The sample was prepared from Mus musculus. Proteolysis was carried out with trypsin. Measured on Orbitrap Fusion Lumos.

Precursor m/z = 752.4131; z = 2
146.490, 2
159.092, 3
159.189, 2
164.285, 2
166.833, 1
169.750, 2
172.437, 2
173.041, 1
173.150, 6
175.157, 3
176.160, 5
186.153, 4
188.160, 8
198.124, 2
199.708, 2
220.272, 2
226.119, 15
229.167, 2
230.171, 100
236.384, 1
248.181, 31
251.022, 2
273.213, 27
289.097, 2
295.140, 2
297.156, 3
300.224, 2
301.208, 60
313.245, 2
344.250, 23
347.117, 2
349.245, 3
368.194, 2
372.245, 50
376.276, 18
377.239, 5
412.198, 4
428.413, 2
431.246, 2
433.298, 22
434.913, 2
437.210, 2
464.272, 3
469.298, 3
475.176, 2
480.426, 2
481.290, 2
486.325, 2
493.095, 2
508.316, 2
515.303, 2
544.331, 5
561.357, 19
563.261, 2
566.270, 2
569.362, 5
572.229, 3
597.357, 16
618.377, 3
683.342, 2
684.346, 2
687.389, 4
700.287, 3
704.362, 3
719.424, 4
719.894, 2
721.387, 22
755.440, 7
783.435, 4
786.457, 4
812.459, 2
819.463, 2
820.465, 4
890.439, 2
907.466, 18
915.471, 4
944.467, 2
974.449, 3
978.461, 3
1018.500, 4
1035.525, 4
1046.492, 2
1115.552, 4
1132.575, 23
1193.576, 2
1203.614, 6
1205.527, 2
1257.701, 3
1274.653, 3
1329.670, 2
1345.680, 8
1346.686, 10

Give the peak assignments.
immonium W 159.092
internal PQ-CO 198.124
internal PQ 226.119
tag ion 230.171
a1+ 273.213
internal C[+57.0215]Q 289.097
internal APQ 297.156
b1+ 301.208
a2+ 344.250
internal WC[+57.0215] 347.117
b2+ 372.245
y1+ 376.276
internal PQW 412.198
y2+ 433.298
b3+ 469.298
internal QWC[+57.0215] 475.176
y3-NH3+ 544.331
y3+ 561.357
a4+ 569.362
internal PQWC[+57.0215] 572.229
b4+ 597.357
internal PQWC[+57.0215]Q 700.287
y4-NH3+ 704.362
y4+ 721.387
a5+ 755.440
b5+ 783.435
y5-NH3+ 890.439
y5+ 907.466
y6-NH3+ 1018.500
y6+ 1035.525
y7-NH3+ 1115.552
y7+ 1132.575
y8+ 1203.614

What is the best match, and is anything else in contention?
[+229.1629]-AAPQWC[+57.0215]QGK[+229.1629] - 0.99

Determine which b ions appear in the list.
b1, b2, b3, b4 and b5.

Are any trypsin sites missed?
It has none.

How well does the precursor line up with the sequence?
The theoretical m/z is 752.4108, which gives an error of +3.1 ppm.